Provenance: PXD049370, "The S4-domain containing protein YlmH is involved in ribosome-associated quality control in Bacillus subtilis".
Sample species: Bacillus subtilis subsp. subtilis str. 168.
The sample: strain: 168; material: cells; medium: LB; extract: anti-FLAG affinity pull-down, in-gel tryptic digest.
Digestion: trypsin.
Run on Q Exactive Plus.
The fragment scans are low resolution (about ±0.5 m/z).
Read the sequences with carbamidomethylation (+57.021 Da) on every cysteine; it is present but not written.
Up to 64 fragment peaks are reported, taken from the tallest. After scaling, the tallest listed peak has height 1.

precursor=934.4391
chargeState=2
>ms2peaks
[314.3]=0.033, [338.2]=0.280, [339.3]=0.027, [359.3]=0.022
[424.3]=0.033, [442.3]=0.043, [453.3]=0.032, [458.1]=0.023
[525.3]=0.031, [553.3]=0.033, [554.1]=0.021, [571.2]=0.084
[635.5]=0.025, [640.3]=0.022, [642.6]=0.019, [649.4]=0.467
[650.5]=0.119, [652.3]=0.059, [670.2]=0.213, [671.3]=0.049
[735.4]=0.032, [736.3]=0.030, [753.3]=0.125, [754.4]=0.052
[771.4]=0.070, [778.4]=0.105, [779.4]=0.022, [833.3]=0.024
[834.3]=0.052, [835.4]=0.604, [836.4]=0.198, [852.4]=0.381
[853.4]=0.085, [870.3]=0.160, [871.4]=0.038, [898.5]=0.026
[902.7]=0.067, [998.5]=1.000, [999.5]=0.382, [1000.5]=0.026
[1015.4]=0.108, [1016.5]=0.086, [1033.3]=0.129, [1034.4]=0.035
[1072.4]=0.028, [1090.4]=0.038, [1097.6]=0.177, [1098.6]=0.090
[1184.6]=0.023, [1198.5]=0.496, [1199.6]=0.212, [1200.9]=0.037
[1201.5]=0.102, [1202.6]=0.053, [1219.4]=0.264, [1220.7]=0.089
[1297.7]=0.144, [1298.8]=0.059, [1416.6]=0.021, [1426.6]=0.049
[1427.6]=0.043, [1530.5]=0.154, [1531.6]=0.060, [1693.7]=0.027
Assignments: 338.2 -> y2 +YR; 453.3 -> y3 +D; 649.4 -> y5 +PV; 778.4 -> y6 +E; 835.4 -> y7 +G; 998.5 -> y8 +Y; 1097.6 -> y9 +V; 1198.5 -> y10 +T; 1297.7 -> y11 +V; 1426.6 -> y12 +E; 314.3 -> b3 +PDT; 442.3 -> b4 +Q; 571.2 -> b5 +E; 670.2 -> b6 +V; 771.4 -> b7 +T; 870.3 -> b8 +V; 1033.3 -> b9 +Y; 1090.4 -> b10 +G; 1219.4 -> b11 +E; 1530.5 -> b14 +PVD; 1693.7 -> b15 +Y; 424.3 -> b4-H2O; 553.3 -> b5-H2O; 652.3 -> b6-H2O; 753.3 -> b7-H2O; 852.4 -> b8-H2O; 1015.4 -> b9-H2O; 1072.4 -> b10-H2O; 1201.5 -> b11-H2O; 650.5 -> y5 iso1; 671.3 -> b6 iso1; 779.4 -> y6 iso1; 836.4 -> y7 iso1; 871.4 -> b8 iso1; 999.5 -> y8 iso1; 1034.4 -> b9 iso1; 1098.6 -> y9 iso1; 1199.6 -> y10 iso1; 1298.8 -> y11 iso1; 1427.6 -> y12 iso1; 1531.6 -> b14 iso1
What it could be:
  PDTQEVTVYGEPVDYR - confident, 99%
Elemental formula: C82H122N20O30 | Calculated monoisotopic mass: 1866.8636 Da | Error: +0.0 ppm | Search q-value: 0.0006 | Source protein: Uncharacterized RNA pseudouridine synthase YtzG (ytzG, O32068) | Organism: Bacillus subtilis | Neutral mass: 1866.864 Da | Termini: one end was not made by the enzyme | Residues the ladder does not order: P1-T3, P12-V13